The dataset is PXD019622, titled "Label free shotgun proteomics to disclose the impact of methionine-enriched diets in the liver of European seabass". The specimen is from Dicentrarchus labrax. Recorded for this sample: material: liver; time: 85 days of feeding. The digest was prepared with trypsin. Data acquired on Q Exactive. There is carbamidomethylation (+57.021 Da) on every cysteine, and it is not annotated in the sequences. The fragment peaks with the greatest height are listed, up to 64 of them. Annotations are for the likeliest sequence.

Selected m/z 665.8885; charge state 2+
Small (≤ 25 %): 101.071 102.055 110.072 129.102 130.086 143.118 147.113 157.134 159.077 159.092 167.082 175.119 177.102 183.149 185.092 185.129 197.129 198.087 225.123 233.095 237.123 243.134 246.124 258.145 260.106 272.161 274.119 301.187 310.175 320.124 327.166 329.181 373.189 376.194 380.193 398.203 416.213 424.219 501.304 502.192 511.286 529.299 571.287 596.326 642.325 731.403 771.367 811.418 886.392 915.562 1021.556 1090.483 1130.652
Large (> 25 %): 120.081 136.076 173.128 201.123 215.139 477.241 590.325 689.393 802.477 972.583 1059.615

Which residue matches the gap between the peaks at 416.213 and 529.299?
Delta = 113.086; match: leucine or isoleucine (L/I) (residue mass 113.084).

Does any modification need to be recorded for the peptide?
The answer is no.

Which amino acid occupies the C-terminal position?
Arginine, R.

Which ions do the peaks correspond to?
y1 +R at 175.12, y4 +GSG at 376.19, y5 +T at 477.24, y6 +L at 590.33, y7 +V at 689.39, y8 +I at 802.48, y9 +I at 915.56, y10 +G at 972.58, y11 +S at 1059.62, y12 +A at 1130.65, b2 +SL at 201.12, b3 +A at 272.16, b5 +SG at 416.21, b6 +I at 529.30, b5-H2O at 398.20, b6-H2O at 511.29, a2 at 173.13, a6 at 501.30, LA-CO internal at 157.13, AS internal at 159.08, LA internal at 185.13, LT-H2O internal at 197.13, LT internal at 215.14, SGI internal at 258.15, LASG internal at 329.18

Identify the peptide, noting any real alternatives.
SLASGIIVLTGSGR (prob. 99%)
Probable second peptide in the scan: ELGFDEAFNYK (2+, m/z 666.81): y1 at 147.11, b2 at 243.13, y2 at 310.18, y3 at 424.22, y4 at 571.29, y5 at 642.33, y6 at 771.37, y7 at 886.39, y9 at 1090.48